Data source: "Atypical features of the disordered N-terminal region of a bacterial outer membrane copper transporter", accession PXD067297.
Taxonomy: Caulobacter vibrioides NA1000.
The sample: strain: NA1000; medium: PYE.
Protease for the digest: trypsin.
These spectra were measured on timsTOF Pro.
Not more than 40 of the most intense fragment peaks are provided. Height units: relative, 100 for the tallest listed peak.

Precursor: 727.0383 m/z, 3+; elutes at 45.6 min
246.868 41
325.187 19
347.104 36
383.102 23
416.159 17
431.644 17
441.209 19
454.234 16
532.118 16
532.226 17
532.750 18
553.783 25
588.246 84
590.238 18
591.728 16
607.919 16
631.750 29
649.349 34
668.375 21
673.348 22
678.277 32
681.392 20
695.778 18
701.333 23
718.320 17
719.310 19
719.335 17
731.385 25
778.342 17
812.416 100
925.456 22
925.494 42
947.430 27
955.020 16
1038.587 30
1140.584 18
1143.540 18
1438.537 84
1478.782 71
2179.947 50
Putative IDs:
* N[+0.9840]C[+57.0215]AALGIPAGTNIIYTSSVAGK [good]
Chemical formula: C94H155N25O32S
Calculated mass: 2178.0991 Da
Error: -2.8 ppm
Matched intensity: 40%
Backbone bonds with an ion: 7 of 21
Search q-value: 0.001
Protein's organism: Caulobacter vibrioides
Precursor neutral mass: 2178.093 Da
Order not fixed by the main ion series: N1-A3, A4-G6, P8-N12, T16-K22
Fragment assignments:
b3 347.10
int(PAGTN) 441.21
b6 588.25
y7 649.35
b7 701.33
y15-NH3++ 731.39
y8 812.42
y9 925.49
y10 1038.59
y15 1478.78